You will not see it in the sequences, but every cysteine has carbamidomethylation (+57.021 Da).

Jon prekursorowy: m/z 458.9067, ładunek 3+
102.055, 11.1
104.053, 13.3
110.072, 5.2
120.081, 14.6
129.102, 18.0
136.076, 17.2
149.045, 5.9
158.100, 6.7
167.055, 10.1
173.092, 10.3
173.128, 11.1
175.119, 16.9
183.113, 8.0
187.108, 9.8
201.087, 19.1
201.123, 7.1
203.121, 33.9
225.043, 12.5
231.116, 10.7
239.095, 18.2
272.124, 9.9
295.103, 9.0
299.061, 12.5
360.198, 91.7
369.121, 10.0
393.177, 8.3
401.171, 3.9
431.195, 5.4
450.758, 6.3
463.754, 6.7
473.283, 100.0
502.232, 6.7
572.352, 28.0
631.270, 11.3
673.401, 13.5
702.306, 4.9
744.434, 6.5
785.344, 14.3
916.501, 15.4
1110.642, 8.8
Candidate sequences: {"MVAEAEATVLGQR": "confident"}
Modifications: none
Molecular formula: C57H99N17O20S
Precursor mass error: +0.7 ppm
Matched intensity: 70%
Backbone bonds with an ion: 9 of 12
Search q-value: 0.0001
Protein: Cingulin (CGN, Q9P2M7)
Location: 705-717
Organism: Homo sapiens
Observed mass: 1373.698 Da
Ions assigned: immonium E 102.06, immonium M 104.05, internal AT 173.09, internal TV-CO 173.13, y1 175.12, internal TV-H2O 183.11, internal AE 201.09, internal TV 201.12, a2 203.12, b2 231.12, internal AEA 272.12, y3 360.20, b4 431.20, y9-H2O++ 463.75, y4 473.28, b5 502.23, y5 572.35, b6 631.27, y6 673.40, b7 702.31, y7 744.43, b8-H2O 785.34

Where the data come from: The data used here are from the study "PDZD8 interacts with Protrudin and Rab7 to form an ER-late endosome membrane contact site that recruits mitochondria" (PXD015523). Taxon: Homo sapiens. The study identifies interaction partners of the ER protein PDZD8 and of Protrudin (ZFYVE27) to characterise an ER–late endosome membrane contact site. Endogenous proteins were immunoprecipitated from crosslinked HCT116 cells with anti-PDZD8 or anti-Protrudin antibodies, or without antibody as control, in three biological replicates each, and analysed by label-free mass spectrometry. The sample: strain: HCT116; material: cells; treatment: DSP crosslinking; extract: immunoprecipitation, on-bead tryptic digest. The digest was prepared with trypsin. Run on Q Exactive Plus. Multiply charged fragments may be listed at their singly charged m/z, since the data were charge-deconvoluted.